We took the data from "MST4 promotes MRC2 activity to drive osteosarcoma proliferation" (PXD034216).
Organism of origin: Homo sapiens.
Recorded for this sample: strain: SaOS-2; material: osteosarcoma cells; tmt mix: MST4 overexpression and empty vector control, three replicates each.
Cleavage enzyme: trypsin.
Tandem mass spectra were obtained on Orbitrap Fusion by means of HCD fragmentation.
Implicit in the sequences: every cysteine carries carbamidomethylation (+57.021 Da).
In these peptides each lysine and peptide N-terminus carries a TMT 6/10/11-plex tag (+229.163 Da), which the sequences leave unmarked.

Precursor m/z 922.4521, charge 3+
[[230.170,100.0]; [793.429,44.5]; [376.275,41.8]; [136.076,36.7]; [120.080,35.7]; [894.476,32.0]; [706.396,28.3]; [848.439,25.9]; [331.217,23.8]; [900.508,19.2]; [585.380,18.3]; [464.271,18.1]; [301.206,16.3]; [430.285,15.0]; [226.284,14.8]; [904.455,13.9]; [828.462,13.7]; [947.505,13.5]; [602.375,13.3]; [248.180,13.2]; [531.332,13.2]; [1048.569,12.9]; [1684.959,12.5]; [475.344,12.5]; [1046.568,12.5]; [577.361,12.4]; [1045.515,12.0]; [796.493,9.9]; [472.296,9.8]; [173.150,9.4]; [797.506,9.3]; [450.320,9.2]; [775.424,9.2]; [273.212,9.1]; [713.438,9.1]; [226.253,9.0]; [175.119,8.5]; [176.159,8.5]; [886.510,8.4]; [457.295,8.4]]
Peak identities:
y1: 376.275
y2: 475.344
b2: 472.296
b3: 585.380
b4: 713.438
b5: 828.462
b7: 1045.515
a1: 331.217
Imm-F: 120.080
Imm-Y: 136.076
whole tag: 230.170
Rank 1: ELLQDGCYSDFLNEDFDVK (probable, 90%)
Modifications: only the fixed ones
Chemical formula: C117[13C]8H187N25[15N]2O41S
Calculated mass: 2764.3308 Da
Error: +1.3 ppm
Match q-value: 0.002
From protein: Conserved oligomeric Golgi complex subunit 5 (COG5, Q9UP83)
Residues whose order the peaks leave open: E1-L2, G6-C7, Y8-D17